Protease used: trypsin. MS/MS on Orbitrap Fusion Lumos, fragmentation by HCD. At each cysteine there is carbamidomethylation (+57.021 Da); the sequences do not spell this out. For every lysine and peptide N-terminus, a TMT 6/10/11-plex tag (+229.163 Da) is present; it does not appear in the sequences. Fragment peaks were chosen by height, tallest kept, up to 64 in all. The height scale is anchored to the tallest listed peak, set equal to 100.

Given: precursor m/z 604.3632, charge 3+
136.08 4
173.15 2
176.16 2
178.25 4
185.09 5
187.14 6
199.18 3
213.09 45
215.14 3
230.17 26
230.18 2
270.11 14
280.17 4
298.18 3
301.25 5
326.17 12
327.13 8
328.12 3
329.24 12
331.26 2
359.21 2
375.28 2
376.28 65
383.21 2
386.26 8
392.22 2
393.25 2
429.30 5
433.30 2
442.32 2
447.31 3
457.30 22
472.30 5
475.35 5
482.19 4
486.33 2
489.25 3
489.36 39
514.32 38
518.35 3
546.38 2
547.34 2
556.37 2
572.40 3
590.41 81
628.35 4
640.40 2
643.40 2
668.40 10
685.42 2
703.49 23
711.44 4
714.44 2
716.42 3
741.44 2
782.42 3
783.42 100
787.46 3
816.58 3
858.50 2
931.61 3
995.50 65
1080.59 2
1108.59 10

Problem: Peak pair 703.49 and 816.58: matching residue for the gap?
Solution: Gap 113.09: leucine or isoleucine (L/I), residue mass 113.08.

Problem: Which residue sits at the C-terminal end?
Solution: K, lysine.

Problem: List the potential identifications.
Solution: VGAGPGDPDLITLK
Est. probability: 99%

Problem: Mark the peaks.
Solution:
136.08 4 none
173.15 2 none
176.16 2 none
178.25 4 none
185.09 5 DP-CO internal
187.14 6 IT-CO internal
199.18 3 none
213.09 45 DP internal
215.14 3 IT internal
230.17 26 cleaved tag
230.18 2 none
270.11 14 PGD internal
280.17 4 none
298.18 3 none
301.25 5 a_1
326.17 12 PDL internal
327.13 8 GPGD internal
328.12 3 DPD internal
329.24 12 b_1
331.26 2 none
359.21 2 none
375.28 2 none
376.28 65 y_1
383.21 2 none
386.26 8 b_2
392.22 2 none
393.25 2 none
429.30 5 a_3
433.30 2 none
442.32 2 none
447.31 3 none
457.30 22 b_3
472.30 5 none
475.35 5 none
482.19 4 PGDPD internal
486.33 2 a_4
489.25 3 none
489.36 39 y_2
514.32 38 b_4
518.35 3 none
546.38 2 none
547.34 2 none
556.37 2 none
572.40 3 y_3-H2O
590.41 81 y_3
628.35 4 none
640.40 2 a_6
643.40 2 none
668.40 10 b_6
685.42 2 none
703.49 23 y_4
711.44 4 none
714.44 2 none
716.42 3 none
741.44 2 none
782.42 3 none
783.42 100 b_7
787.46 3 none
816.58 3 y_5
858.50 2 none
931.61 3 y_6
995.50 65 b_9
1080.59 2 a_10
1108.59 10 b_10